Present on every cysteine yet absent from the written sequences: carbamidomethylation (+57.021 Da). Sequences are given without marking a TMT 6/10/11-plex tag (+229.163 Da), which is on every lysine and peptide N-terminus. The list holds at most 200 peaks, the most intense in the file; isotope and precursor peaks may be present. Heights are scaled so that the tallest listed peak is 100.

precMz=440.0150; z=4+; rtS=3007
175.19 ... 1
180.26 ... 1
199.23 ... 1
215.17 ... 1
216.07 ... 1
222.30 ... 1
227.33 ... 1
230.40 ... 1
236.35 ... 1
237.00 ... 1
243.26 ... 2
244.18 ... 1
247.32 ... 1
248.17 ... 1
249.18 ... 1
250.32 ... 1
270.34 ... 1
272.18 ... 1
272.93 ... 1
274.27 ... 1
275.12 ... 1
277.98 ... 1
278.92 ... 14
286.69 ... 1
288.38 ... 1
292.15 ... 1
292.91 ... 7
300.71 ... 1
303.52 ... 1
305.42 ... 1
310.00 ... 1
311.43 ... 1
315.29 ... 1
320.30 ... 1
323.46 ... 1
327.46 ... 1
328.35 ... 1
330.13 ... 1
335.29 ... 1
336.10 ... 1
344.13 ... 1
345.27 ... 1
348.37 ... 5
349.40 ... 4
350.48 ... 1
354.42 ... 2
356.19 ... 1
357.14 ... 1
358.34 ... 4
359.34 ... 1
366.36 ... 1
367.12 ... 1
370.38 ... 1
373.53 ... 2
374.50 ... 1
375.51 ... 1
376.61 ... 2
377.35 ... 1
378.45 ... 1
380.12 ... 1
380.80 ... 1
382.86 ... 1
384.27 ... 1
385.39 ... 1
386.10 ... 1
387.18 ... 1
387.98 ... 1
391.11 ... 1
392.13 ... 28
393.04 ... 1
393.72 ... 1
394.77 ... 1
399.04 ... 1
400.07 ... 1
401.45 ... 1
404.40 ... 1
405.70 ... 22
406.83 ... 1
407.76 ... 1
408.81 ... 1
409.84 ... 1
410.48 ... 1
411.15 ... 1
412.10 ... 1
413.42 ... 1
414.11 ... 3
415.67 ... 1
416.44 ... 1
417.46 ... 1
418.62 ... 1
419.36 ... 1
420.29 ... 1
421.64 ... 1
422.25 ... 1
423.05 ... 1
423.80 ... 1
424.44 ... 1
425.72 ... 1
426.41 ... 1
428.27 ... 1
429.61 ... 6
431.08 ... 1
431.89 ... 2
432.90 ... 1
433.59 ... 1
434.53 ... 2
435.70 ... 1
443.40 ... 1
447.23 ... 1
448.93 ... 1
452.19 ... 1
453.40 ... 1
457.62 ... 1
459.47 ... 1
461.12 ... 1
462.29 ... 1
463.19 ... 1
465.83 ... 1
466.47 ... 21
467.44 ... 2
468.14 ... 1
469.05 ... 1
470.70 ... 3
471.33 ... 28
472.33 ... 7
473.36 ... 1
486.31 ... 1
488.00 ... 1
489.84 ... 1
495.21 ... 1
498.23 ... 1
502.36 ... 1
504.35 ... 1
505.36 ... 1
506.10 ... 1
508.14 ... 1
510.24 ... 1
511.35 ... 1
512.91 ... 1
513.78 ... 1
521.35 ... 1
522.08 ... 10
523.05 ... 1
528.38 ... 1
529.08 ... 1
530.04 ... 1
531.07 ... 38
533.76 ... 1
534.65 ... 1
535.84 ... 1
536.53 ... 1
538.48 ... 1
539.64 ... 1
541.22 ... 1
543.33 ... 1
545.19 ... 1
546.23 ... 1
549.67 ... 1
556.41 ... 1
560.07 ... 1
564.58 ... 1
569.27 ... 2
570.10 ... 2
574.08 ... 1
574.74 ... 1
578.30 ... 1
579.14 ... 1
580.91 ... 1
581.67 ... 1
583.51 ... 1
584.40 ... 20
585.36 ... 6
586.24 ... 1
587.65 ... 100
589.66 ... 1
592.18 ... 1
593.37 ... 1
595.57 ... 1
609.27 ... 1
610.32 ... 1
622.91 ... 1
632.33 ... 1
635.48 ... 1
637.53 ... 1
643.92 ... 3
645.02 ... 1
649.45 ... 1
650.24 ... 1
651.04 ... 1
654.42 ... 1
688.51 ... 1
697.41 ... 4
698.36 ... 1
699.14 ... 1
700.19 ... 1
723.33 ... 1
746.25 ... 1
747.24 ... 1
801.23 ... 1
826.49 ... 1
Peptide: QLILEGQHHVVVR (high)
Mods: only the fixed ones
Molecular formula: C76[13C]4H134N23[15N]O20
Error: -0.1 ppm
Bond coverage: 5 of 12
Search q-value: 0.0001
Protein match: Trafficking protein particle complex 8 (Trappc8, A0A286YCX6)
Neutral mass: 1756.031 Da
Residues whose order the peaks leave open: G6-R13
Peak identities: y10²⁺ 587.65, y9²⁺ 531.07, b2 471.33, y10³⁺ 392.13, y8²⁺ 466.47, b3 584.40, y9-H2O²⁺ 522.08, b3 iso1 585.36, b1 358.34, b4 697.41, b4 iso1 698.36, b1 iso1 359.34

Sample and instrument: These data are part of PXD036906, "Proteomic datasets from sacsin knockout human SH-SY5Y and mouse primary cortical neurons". The sample was prepared from Mus musculus. Digestion enzyme: trypsin. Spectra were acquired by CID fragmentation. Fragment masses are of low resolution, good to about 0.5 m/z.